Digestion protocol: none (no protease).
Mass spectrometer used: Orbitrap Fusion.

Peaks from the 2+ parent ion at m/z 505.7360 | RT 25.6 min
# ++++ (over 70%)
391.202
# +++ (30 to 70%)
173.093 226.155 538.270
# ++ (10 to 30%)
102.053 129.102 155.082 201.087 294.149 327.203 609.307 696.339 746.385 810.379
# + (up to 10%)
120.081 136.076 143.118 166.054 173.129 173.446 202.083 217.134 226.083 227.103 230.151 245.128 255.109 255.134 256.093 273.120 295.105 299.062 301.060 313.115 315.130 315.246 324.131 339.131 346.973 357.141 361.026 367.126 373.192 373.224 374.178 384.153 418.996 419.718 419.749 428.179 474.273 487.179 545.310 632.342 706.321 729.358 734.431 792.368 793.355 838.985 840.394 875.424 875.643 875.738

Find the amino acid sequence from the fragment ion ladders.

The precursor, m/z 505.7360 with charge state 2+, has neutral mass 1009.457 Da.

y series (read from the C-terminus; start 19.018, water plus a proton):
y1 166.054: +147.036 = M(+15.99)
y2 294.149: +128.095 = K
y3 391.202: +97.053 = P
y4 538.270: +147.068 = F
y5 609.307: +71.037 = A
y6 696.339: +87.032 = S
y7 810.379: +114.040 = N
Remaining mass between the last y ion and MH+: 200.09 = perhaps A + E (order unknown)

Series: b; read from: N-terminus; start: a proton (1.007):
b2 201.087: +200.080 = perhaps A + E, or C + P (order unknown)
b3 315.130: +114.043 = N

The steps fix (200.080 Da)NSAFPKM[Oxidation], where a mass stands for residues that they leave open.

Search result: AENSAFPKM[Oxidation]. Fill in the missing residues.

AE weighs 200.080, for the gap of 200.080.
Peptide mass: 1009.454 Da (calculated).

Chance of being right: 0.99
Ion assignments:
y1 +M[Oxidation]	166.054
y2 +K	294.149
y3 +P	391.202
y4 +F	538.270
y5 +A	609.307
y6 +S	696.339
y7 +N	810.379
b2 +AE	201.087
b3 +N	315.130
y2-CH4SO	230.151
y3-CH4SO	327.203
y3-H2O	373.192
y3-NH3	374.178
y4-CH4SO	474.273
y5-CH4SO	545.310
y6-CH4SO	632.342
y7-CH4SO	746.385
y7-H2O	792.368
y7-NH3	793.355
y8-CH4SO	875.424
b4-H2O	384.153
a2	173.093
internal NS	202.083
internal FP-CO	217.134
internal PK	226.155
internal FP	245.128
internal NSA-H2O	255.109
internal NSA	273.120
internal FPK	373.224
F immonium	120.081